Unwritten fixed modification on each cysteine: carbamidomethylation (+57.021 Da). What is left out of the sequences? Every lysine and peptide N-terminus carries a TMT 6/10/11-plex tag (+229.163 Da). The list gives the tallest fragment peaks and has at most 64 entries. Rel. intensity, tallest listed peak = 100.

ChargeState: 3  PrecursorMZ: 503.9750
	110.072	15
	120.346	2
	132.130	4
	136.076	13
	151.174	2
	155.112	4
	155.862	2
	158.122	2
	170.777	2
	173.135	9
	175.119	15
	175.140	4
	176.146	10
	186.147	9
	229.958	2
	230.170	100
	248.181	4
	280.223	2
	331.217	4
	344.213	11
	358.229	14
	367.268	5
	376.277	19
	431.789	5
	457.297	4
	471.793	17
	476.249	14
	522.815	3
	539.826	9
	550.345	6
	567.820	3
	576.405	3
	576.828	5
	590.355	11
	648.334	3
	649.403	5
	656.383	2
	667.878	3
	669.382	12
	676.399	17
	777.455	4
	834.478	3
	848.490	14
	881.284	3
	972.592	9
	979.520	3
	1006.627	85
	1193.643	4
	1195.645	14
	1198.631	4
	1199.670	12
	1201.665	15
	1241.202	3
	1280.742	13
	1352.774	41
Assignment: TTSEEKK, good
Modifications: only the fixed ones | Formula: C57[13C]12H119N12[15N]3O21 | Precursor mass error: +0.9 ppm | Share of listed intensity explained: 26% | Bond coverage: 5 of 6 | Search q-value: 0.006 | Residues whose order the peaks leave open: S3-E4
Annotated peaks:
  230.170 cleaved tag
  331.217 b1
  367.268 y2^2
  376.277 y1
  431.789 y3^2
  539.826 y5^2
  567.820 b6^2
  590.355 y6^2
  648.334 b4

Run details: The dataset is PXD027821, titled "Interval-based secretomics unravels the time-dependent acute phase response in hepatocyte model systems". The sample is from Homo sapiens. The sample: material: secretome (cell culture supernatant). Proteolytic enzyme: trypsin. These spectra were measured on Q Exactive.